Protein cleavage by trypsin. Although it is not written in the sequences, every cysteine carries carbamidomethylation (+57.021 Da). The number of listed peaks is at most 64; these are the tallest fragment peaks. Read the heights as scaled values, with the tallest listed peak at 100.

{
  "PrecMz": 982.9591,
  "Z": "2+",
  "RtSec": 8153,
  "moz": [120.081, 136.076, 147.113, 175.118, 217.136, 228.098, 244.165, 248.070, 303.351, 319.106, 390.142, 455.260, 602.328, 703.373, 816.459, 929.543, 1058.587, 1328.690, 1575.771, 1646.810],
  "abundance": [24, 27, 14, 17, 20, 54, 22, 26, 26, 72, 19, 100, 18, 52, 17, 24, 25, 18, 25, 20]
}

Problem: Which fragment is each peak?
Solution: {"y_1 +K": 147.113, "y_2 +P": 244.165, "y_4 +PN": 455.260, "y_5 +F": 602.328, "y_6 +T": 703.373, "y_7 +L": 816.459, "y_8 +L": 929.543, "y_9 +E": 1058.587, "y_13": 1575.771, "y_14 +A": 1646.810, "b_2 +SC": 248.070, "b_3 +A": 319.106, "b_4 +A": 390.142, "immonium F": 120.081}

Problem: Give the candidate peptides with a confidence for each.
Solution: SCAACDELELLTFPNPK - 99%

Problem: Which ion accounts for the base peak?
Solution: m/z 455.260 is assigned as y_4, that is, the last 4 residues (PNPK), charge 1+.

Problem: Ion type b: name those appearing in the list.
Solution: b2, b3 and b4.

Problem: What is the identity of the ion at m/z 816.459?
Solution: m/z 816.459, ion y_7, the last 7 residues (LTFPNPK), charge 1+.